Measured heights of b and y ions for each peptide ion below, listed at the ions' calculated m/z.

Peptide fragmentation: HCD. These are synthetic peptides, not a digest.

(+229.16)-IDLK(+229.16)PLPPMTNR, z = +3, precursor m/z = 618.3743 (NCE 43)
175.119	42	y1+
289.162	8	y2+
343.254	25	b1+
358.181	7	y6++
390.210	9	y3+
458.281	100	b2+
464.815	97	b4++
513.342	19	b5++
569.884	83	b6++
571.365	21	b3+
618.303	17	y5+
618.410	32	b7++
641.879	6	y9++
698.421	13	y10++
715.356	70	y6+
732.457	4	b9++
755.934	9	y11++
828.440	7	y7+
925.492	75	y8+
928.623	7	b4+
1138.760	3	b6+

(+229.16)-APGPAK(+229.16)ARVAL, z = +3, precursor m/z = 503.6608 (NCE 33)
132.102	11	y1+
203.139	16	y2+
301.207	100	b1+
302.207	12	y3+
398.260	3	b2+
443.805	2	y6++
455.282	19	b3+
458.309	1	y4+
490.818	21	b6++
526.337	8	b7++
527.850	5	y8++
556.361	4	y9++
604.387	3	b8++
604.887	80	y10++

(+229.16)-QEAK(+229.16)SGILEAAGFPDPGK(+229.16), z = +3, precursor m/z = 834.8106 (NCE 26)
265.679	4	y3++
358.229	1	b1+
371.718	9	y5++
376.276	4	y1+
433.297	1	y2+
445.253	6	y6++
458.287	2	b4++
487.271	2	b2+
501.803	1	b5++
509.282	2	y8++
530.350	86	y3+
586.856	11	b7++
643.398	12	b8++
645.377	3	y4+
707.919	22	b9++
742.430	65	y5+
743.438	46	b10++
778.956	41	b11++
807.467	43	b12++
881.001	100	b13++
889.498	5	y6+
946.520	12	y7+
987.041	44	b15++
1008.580	2	y16++
1017.557	4	y8+
1088.594	3	y9+
1217.636	2	y10+

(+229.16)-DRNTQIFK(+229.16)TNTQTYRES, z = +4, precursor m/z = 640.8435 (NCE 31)
106.050	2	y1+
235.092	3	y2+
251.153	12	b2++
308.174	7	b3++
345.197	6	b1+
358.698	5	b4++
391.194	3	y3+
422.727	11	b5++
479.269	4	b6++
487.957	5	b8+++
521.640	4	b9+++
552.804	4	b7++
554.257	5	y4+
559.654	14	b10+++
593.337	13	b11+++
615.341	5	b3+
655.305	13	y5+
669.706	20	b13+++
724.060	7	b14+++
728.883	12	y10++
739.392	8	y16+++
783.363	9	y6+
802.418	100	y11++
858.960	14	y12++
884.411	7	y7+
922.989	5	y13++
973.513	5	y14++
998.454	5	y8+

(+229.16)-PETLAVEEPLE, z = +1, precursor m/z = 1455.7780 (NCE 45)
261.145	3	y2+
327.223	3	b1+
456.266	100	b2+
557.313	93	b3+
670.397	46	b4+
741.434	23	b5+
840.503	3	b6+
969.545	1	b7+

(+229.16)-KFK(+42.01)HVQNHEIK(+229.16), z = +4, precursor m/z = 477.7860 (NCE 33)
245.184	3	y2++
338.223	15	b3++
376.276	91	y1+
378.234	14	y4++
406.753	36	b4++
411.902	14	y8+++
430.914	27	b8+++
435.256	6	y5++
456.287	16	b5++
468.603	11	y9+++
473.928	39	b9+++
489.360	100	y2+
499.285	8	y6++
505.334	25	b2+
511.623	3	b10+++
517.626	6	y10+++
520.316	15	b6++
548.819	34	y7++
577.338	53	b7++
617.349	59	y8++
618.402	36	y3+
645.867	21	b8++
675.439	26	b3+
702.401	5	y9++
710.388	5	b9++
755.461	3	y4+
812.498	2	b4+
869.504	3	y5+
911.566	3	b5+
997.563	3	y6+

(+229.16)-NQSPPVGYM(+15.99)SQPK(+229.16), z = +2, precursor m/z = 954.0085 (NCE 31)
344.213	17	b1+
376.276	4	y1+
472.272	33	b2+
473.328	100	y2+
559.304	82	b3+
601.387	7	y3+
626.334	4	y9++
656.357	3	b4+
674.860	33	y10++
688.419	12	y4+
718.376	1	y11++
753.409	2	b5+
835.455	5	y5+
852.478	20	b6+
909.499	10	b7+
998.518	3	y6+
1055.539	14	y7+
1072.562	11	b8+
1154.608	2	y8+
1219.598	3	b9+
1251.661	7	y9+
1306.630	3	b10+
1348.713	26	y10+
1434.688	13	b11+
1435.745	10	y11+

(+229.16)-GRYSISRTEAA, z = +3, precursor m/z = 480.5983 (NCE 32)
161.092	67	y2+
222.150	92	b2++
287.192	6	b1+
303.682	14	b3++
347.198	14	b4++
374.203	3	y7++
403.740	17	b5++
443.293	3	b2+
447.256	17	b6++
525.306	6	b7++
547.283	14	y5+
575.830	3	b8++
634.315	100	y6+
640.351	6	b9++
747.400	33	y7+
834.432	28	y8+
997.495	14	y9+

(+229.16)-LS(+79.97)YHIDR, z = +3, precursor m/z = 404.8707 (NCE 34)
175.119	54	y1+
270.648	35	y4++
290.146	32	y2+
343.254	8	b1+
352.180	1	y5++
403.230	100	y3+
540.289	21	y4+

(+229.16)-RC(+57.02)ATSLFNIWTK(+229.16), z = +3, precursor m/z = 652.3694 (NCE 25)
332.205	8	y3++
376.276	20	y1+
388.747	2	y4++
403.213	3	b5++
445.768	5	y5++
459.755	9	b6++
477.323	53	y2+
519.303	3	y6++
533.289	20	b7++
590.311	78	b8++
646.853	100	b9++
663.403	85	y3+
718.387	3	b4+
739.892	35	b10++
776.487	11	y4+
790.416	13	b11++
890.530	11	y5+
918.503	5	b6+
1037.598	4	y6+
1065.571	6	b7+
1179.614	8	b8+
1292.698	7	b9+

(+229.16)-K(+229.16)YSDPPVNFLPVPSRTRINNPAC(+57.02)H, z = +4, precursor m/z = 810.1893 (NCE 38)
156.077	21	y1+
294.218	3	b1++
316.107	3	y2+
375.749	2	b2++
419.265	5	b3++
476.779	100	b4++
484.197	3	y4+
525.305	6	b5++
573.832	3	b6++
587.428	3	b1+
598.240	1	y5+
623.366	5	b7++
680.387	10	b8++
711.855	1	y12++
753.922	4	b9++
762.736	1	y20+++
809.915	8	y14++
866.457	2	y15++
939.991	1	y16++
952.550	9	b4+
997.013	2	y17++
1028.227	2	b23+++
1095.073	3	y19++
1143.600	16	y20++

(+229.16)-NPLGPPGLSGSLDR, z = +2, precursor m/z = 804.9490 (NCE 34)
175.119	36	y1+
290.146	1	y2+
344.213	100	b1+
441.266	12	b2+
451.241	1	y9++
499.767	7	y10++
547.283	4	y5+
554.350	26	b3+
611.371	38	b4+
633.346	6	y13++
634.315	5	y6+
708.424	3	b5+
747.400	1	y7+
862.498	5	b7+
901.474	12	y9+
975.582	6	b8+
998.527	28	y10+
1055.548	35	y11+
1062.615	2	b9+
1119.636	1	b10+
1168.632	7	y12+
1206.668	3	b11+
1265.685	65	y13+
1434.779	11	b13+

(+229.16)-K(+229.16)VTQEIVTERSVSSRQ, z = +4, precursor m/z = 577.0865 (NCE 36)
294.218	1	b1++
343.752	1	b2++
394.276	1	b3++
410.225	2	y7++
458.305	1	b4++
477.242	1	y4+
522.826	6	b5++
548.335	2	b10+++
577.345	100	b11+++
579.368	4	b6++
628.903	2	b7++
631.347	1	y11++
663.342	2	y6+